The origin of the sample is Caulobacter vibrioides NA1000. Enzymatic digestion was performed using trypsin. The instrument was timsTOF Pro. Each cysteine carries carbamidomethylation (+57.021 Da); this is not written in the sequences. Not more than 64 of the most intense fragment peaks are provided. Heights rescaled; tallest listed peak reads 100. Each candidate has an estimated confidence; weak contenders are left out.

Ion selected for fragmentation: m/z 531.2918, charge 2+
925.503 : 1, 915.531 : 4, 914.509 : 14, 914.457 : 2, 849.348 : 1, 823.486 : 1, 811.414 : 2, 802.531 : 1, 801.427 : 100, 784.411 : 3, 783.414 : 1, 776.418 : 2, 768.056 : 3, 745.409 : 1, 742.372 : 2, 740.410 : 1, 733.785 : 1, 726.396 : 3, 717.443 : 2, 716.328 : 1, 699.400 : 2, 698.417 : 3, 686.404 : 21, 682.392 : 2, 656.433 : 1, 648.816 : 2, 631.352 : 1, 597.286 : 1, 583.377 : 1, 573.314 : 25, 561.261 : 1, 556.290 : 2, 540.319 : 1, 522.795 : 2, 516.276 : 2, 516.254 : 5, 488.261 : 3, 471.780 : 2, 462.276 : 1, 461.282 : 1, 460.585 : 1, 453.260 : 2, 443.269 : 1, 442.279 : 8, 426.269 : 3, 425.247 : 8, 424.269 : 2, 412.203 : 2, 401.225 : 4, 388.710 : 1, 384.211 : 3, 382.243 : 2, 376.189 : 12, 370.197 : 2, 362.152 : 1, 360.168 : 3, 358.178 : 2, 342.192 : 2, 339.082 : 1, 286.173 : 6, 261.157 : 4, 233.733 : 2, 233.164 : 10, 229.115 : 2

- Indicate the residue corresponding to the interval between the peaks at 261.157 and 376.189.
  For a gap of 115.032, the match is aspartate (D), with residue mass 115.027.

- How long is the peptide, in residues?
  Peptide length = 9 residues.

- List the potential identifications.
  FLDLMRPLG
Conf.: very strong

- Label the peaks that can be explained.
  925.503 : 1 ?, 915.531 : 4 ?, 914.509 : 14 y8, 914.457 : 2 ?, 849.348 : 1 ?, 823.486 : 1 ?, 811.414 : 2 ?, 802.531 : 1 ?, 801.427 : 100 y7, 784.411 : 3 y7-NH3, 783.414 : 1 y7-H2O, 776.418 : 2 b6, 768.056 : 3 ?, 745.409 : 1 ?, 742.372 : 2 ?, 740.410 : 1 ?, 733.785 : 1 ?, 726.396 : 3 ?, 717.443 : 2 ?, 716.328 : 1 ?, 699.400 : 2 ?, 698.417 : 3 ?, 686.404 : 21 y6, 682.392 : 2 ?, 656.433 : 1 ?, 648.816 : 2 ?, 631.352 : 1 ?, 597.286 : 1 ?, 583.377 : 1 ?, 573.314 : 25 y5, 561.261 : 1 ?, 556.290 : 2 y5-NH3, 540.319 : 1 ?, 522.795 : 2 ?, 516.276 : 2 ?, 516.254 : 5 ?, 488.261 : 3 ?, 471.780 : 2 ?, 462.276 : 1 ?, 461.282 : 1 ?, 460.585 : 1 ?, 453.260 : 2 ?, 443.269 : 1 ?, 442.279 : 8 y4, 426.269 : 3 ?, 425.247 : 8 y4-NH3, 424.269 : 2 y4-H2O, 412.203 : 2 ?, 401.225 : 4 y7^2+, 388.710 : 1 b6^2+, 384.211 : 3 ?, 382.243 : 2 ?, 376.189 : 12 b3, 370.197 : 2 ?, 362.152 : 1 ?, 360.168 : 3 ?, 358.178 : 2 b3-H2O, 342.192 : 2 ?, 339.082 : 1 ?, 286.173 : 6 y3, 261.157 : 4 b2, 233.733 : 2 ?, 233.164 : 10 a2, 229.115 : 2 ?

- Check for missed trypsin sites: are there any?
  Missed sites: 0.

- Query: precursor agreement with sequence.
  Computed m/z 531.2942, giving -4.6 ppm error.

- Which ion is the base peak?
  For m/z 801.427, the assignment is y7: the last 7 residues (DLMRPLG), charge 1+.

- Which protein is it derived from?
  Acetolactate synthase small subunit (CCNA_02186, A0A0H3CBE5), residues 158 to 166.